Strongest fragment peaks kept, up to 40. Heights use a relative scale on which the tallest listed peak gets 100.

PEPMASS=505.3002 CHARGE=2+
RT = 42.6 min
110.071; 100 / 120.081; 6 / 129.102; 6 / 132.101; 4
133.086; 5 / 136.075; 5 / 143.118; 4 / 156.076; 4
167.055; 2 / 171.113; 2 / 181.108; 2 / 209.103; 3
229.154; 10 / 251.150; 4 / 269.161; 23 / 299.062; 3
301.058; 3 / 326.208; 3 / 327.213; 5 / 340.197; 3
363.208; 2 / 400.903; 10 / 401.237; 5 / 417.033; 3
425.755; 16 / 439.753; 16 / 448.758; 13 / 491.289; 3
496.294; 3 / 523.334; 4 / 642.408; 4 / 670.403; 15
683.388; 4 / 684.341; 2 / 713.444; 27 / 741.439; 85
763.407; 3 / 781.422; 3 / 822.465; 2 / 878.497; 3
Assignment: AVRPVFAHL [very high, 99%]
Modified residues: none
Explained intensity: 76%
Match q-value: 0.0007
From protein: Protein EFR3 homolog A (EFR3A, Q14156)
Protein positions: 253-261
Protein's organism: Homo sapiens
Order taken from the database: A1-V2, P4-V5
Annotated peaks:
110.071; 100 "imm H" / 120.081; 6 "imm F" / 129.102; 6 "unassigned" / 132.101; 4 "y(1)"
133.086; 5 "unassigned" / 136.075; 5 "unassigned" / 143.118; 4 "a(2)" / 156.076; 4 "unassigned"
167.055; 2 "unassigned" / 171.113; 2 "b(2)" / 181.108; 2 "int AH-CO" / 209.103; 3 "int AH"
229.154; 10 "unassigned" / 251.150; 4 "y(2)-H2O" / 269.161; 23 "y(2)" / 299.062; 3 "unassigned"
301.058; 3 "unassigned" / 326.208; 3 "unassigned" / 327.213; 5 "b(3)" / 340.197; 3 "y(3)"
363.208; 2 "unassigned" / 400.903; 10 "unassigned" / 401.237; 5 "unassigned" / 417.033; 3 "unassigned"
425.755; 16 "unassigned" / 439.753; 16 "b(8)^2+" / 448.758; 13 "unassigned" / 491.289; 3 "unassigned"
496.294; 3 "parent-H2O^2+" / 523.334; 4 "b(5)" / 642.408; 4 "a(6)" / 670.403; 15 "b(6)"
683.388; 4 "y(6)" / 684.341; 2 "unassigned" / 713.444; 27 "a(7)" / 741.439; 85 "b(7)"
763.407; 3 "unassigned" / 781.422; 3 "unassigned" / 822.465; 2 "y(7)-NH3" / 878.497; 3 "b(8)"

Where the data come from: The sample comes from Homo sapiens. Sample details: strain: LP-1; material: cell line MHC class I immunopeptides; extract: 50% acetonitrile C18 elution. Prep note: protease digestion skipped. Fragmentation: HCD; instrument: Q Exactive.